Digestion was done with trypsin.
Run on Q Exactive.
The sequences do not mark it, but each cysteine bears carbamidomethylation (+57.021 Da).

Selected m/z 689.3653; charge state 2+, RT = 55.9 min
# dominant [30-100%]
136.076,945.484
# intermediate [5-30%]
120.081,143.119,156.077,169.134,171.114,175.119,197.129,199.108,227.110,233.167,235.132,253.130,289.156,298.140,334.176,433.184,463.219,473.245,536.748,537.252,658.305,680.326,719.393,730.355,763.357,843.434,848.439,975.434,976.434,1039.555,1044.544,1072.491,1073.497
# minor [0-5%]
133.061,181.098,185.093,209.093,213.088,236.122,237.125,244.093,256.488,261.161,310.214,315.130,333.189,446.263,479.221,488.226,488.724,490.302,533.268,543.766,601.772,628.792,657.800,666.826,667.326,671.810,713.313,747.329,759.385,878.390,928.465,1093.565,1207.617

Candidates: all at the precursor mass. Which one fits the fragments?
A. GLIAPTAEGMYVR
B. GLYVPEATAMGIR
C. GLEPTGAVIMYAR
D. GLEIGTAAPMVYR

B, that is, GLYVPEATAMGIR. Matched ions (b and y): 3 for A, 9 for B, 3 for C and 3 for D.

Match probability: 0.99
Peaks accounted for: 175.119 y1; 719.393 y7; 848.439 y8; 945.484 y9; 473.245 y9^2+; 1044.544 y10; 1207.617 y11; 171.114 b2; 334.176 b3; 928.465 y9-NH3; 143.119 a2; 169.134 int. VP-CO; 197.129 int. VP; 298.140 int. PEA; 136.076 imm Y
Another precursor seems to contribute: DQAVTSYLLPPDTEAESAR [z=3] - 244.093 b2; 315.130 b3; 333.189 y3; 533.268 y5; 763.357 y7; 878.390 y8; 975.434 y9; 1072.491 y10